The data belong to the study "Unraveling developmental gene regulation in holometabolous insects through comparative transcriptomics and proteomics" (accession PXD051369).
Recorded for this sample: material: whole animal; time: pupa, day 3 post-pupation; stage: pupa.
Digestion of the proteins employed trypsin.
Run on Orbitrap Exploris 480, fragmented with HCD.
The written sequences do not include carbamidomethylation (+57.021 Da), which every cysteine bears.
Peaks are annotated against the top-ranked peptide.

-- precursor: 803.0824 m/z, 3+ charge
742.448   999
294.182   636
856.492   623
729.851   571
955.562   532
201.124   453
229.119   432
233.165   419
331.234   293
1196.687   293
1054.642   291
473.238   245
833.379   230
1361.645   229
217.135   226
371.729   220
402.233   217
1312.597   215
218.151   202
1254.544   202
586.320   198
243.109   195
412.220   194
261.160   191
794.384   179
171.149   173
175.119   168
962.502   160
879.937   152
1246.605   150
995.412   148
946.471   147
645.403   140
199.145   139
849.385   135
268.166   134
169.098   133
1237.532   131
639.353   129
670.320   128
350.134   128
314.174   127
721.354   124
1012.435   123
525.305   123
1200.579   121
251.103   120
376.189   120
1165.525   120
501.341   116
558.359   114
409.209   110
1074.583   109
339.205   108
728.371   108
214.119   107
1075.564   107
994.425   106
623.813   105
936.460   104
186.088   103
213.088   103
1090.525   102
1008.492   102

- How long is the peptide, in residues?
  24 amino acid residues.

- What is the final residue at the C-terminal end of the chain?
  Residue: lysine (K).

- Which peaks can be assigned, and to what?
  y2 +AK (218.151) | y3 +I (331.234) | y5 +GL (501.341) | y6 +G (558.359) | y7 +S (645.403) | y8 +P (742.448) | y8²⁺ (371.729) | y9 +N (856.492) | y10 +V (955.562) | b2 +FI (261.160) | b3 +D (376.189) | b8 (849.385) | b9 +Y (1012.435) | b12 +GGQ (1254.544) | y2-NH3 (201.124) | b9-H2O (994.425) | b9-NH3 (995.412) | a2 (233.165) | internal VV-CO (171.149) | internal GQ (186.088) | internal VV (199.145) | internal VN (214.119) | internal ID (229.119) | internal GGQ (243.109) | internal PSGGL (412.220) | internal PSGGLI (525.305)

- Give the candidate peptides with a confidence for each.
  1. FIDSGNNTYGGQVVVNPSGGLIAK [confident]

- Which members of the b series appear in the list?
  b2, b3, b8, b9 and b12.

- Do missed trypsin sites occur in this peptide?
  Missed cleavages: none.

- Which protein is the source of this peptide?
  Sterol carrier protein 2 (SCPx, Q2QAJ8), residues 319 to 342; it is shared, with other genes numbering 1.